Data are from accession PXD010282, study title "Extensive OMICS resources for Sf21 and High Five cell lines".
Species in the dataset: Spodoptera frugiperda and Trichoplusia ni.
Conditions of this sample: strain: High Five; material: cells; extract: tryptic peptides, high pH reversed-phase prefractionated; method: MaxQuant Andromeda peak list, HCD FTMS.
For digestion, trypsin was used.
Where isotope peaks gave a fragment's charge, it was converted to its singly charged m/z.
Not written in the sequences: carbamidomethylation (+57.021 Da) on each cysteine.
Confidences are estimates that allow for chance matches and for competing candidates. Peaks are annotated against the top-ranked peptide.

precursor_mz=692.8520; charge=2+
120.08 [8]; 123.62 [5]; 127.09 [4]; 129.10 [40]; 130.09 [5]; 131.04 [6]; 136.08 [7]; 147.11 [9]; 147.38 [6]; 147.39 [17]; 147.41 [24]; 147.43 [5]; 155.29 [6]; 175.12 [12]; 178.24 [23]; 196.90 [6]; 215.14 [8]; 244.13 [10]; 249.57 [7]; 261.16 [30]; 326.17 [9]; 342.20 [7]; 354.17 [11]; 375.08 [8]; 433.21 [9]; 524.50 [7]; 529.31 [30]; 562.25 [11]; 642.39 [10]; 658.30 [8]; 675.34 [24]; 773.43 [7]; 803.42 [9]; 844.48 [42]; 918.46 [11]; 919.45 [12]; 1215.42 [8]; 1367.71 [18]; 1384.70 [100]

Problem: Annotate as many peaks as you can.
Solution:
- y1 +K, 147.11
- y2 +N, 261.16
- y4 +GD, 433.21
- y5 +E, 562.25
- y6 +L, 675.34
- y7 +K, 803.42
- y8 +D, 918.46
- b3 +[Gln->pyro-Glu]-QEI, 354.17
- y1-H2O, 129.10
- y1-NH3, 130.09
- y2-NH3, 244.13
- y6-NH3, 658.30
- a3, 326.17
- precursor, 1384.70
- int(ILD), 342.20
- y8 M+1, 919.45

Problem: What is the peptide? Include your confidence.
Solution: [Gln->pyro-Glu]-QEILDKLEGDNK (very strong, 99%)